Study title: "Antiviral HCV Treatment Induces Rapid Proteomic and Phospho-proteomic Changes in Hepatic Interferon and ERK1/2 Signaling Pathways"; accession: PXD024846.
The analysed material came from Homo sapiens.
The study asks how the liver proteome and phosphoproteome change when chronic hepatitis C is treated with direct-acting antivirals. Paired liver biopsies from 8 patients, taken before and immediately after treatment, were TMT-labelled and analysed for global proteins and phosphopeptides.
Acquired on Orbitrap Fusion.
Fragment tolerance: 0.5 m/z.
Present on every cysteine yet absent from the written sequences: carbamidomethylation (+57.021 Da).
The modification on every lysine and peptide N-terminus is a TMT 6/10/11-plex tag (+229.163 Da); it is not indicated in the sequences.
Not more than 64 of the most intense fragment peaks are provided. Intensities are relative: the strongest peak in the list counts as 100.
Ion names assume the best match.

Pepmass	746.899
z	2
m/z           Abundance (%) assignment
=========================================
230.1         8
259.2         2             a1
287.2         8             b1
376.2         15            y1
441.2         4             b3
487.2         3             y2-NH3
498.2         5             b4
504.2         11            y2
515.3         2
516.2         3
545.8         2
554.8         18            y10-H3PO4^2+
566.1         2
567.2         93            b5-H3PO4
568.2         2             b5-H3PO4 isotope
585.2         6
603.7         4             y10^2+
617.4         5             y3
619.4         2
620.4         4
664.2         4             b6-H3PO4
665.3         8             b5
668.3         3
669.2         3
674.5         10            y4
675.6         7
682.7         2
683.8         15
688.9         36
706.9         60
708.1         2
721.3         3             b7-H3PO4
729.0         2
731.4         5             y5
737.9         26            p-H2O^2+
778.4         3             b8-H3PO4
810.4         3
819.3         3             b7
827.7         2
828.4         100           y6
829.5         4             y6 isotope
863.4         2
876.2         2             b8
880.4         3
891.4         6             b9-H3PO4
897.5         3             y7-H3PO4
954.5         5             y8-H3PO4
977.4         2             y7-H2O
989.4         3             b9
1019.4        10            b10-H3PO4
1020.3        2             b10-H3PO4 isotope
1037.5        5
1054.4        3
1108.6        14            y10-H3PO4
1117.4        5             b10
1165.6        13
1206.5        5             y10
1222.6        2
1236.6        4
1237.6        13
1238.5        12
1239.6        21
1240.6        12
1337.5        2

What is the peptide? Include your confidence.
GPGGS(ph)PGGLQK 99%

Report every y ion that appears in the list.
y1, y2, y3, y4, y5, y6 and y10.